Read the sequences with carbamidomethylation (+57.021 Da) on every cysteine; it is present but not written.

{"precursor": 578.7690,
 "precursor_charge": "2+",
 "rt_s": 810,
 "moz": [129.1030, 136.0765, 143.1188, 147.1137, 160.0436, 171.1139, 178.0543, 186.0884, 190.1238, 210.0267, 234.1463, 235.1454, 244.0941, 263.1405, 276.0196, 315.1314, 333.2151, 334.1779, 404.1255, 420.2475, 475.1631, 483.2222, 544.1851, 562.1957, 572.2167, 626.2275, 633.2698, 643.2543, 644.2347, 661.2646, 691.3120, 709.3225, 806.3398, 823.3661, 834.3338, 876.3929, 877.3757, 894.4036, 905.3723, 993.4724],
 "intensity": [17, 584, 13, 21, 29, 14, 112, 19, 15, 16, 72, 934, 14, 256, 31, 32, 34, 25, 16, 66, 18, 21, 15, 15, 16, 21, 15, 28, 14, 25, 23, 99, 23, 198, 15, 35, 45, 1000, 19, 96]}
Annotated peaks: {"147.1137": "y1 +K", "234.1463": "y2 +S", "333.2151": "y3 +V", "420.2475": "y4 +S", "709.3225": "y6 +EC", "823.3661": "y7 +N", "894.4036": "y8 +A", "993.4724": "y9 +V", "263.1405": "b2 +YV", "334.1779": "b3 +A", "129.1030": "y1-H2O", "691.3120": "y6-H2O", "806.3398": "y7-NH3", "876.3929": "y8-H2O", "877.3757": "y8-NH3", "235.1454": "a2", "143.1188": "int VA-CO", "171.1139": "int VA", "186.0884": "int AN", "244.0941": "int NE", "315.1314": "int ANE", "404.1255": "int NEC", "475.1631": "int ANEC", "136.0765": "immonium Y"}
Best hit: YVANECSVSK
Chance of being right: 0.99
Also possible: none close
Molecular formula: C48H77N13O18S
Cleavages seen: 8 of 9
Source protein: DNA-binding protein HU-alpha (hup, Q1Q4Q2)
Protein's organism: Kuenenia stuttgartiensis
Termini: one end was not made by the enzyme
Order not shown by the fragments: E5-C6

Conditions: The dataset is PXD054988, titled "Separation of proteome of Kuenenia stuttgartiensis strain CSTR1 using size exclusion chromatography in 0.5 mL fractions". Biological source: Candidatus Kuenenia stuttgartensis. Recorded for this sample: run type: fraction series; strain: CSTR1; material: cell extract; extract: size exclusion fraction F3 (0.5 mL); fraction: F3. Protein cleavage by trypsin. Acquisition: HCD on Orbitrap Fusion.